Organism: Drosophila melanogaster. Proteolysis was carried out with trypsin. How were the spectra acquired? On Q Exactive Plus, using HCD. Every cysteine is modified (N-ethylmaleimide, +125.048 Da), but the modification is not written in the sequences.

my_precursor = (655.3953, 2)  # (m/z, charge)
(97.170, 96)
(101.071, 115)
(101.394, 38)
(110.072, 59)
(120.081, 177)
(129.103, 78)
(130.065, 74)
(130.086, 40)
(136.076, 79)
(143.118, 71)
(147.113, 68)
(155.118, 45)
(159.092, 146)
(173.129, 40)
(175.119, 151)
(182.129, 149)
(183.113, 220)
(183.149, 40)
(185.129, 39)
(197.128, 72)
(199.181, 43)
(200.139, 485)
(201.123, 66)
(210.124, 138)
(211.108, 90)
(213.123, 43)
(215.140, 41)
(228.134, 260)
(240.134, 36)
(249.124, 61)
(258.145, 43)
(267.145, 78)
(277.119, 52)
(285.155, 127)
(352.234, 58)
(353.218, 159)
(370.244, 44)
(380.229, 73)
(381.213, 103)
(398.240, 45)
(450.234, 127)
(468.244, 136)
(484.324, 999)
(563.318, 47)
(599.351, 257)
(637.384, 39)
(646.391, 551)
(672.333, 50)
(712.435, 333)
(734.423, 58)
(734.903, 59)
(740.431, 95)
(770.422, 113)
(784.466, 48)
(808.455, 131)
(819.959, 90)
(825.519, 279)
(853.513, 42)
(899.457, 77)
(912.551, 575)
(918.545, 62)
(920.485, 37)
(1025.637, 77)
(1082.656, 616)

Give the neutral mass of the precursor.
Neutral mass: 1308.776 Da; formula: (m/z − 1.00728) × 2.

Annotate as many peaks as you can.
175.119 [y1 +R], 484.324 [y4 +PVL], 599.351 [y5 +D], 712.435 [y6 +I], 825.519 [y7 +L], 912.551 [y8 +S], 1025.637 [y9 +L], 1082.656 [y10 +G], 228.134 [b2 +QV], 285.155 [b3 +G], 398.240 [b4 +L], 370.244 [y3-NH3], 210.124 [b2-H2O], 211.108 [b2-NH3], 267.145 [b3-H2O], 380.229 [b4-H2O], 381.213 [b4-NH3], 468.244 [b5-NH3], 808.455 [b8-H2O], 101.071 [a1], 200.139 [a2], 646.391 [p-H2O(2+)], 173.129 [internal LS-CO], 183.113 [internal LS-H2O], 197.128 [internal PV], 201.123 [internal LS], 240.134 [internal GLS-H2O], 258.145 [internal GLS]

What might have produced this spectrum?
QVGLSLIDPVLR
Confidence: near certain

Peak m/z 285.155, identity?
m/z 285.155, ion b3, the first 3 residues (QVG), charge 1+.

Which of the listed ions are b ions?
b2, b3 and b4.

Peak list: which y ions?
y1, y4, y5, y6, y7, y8, y9 and y10.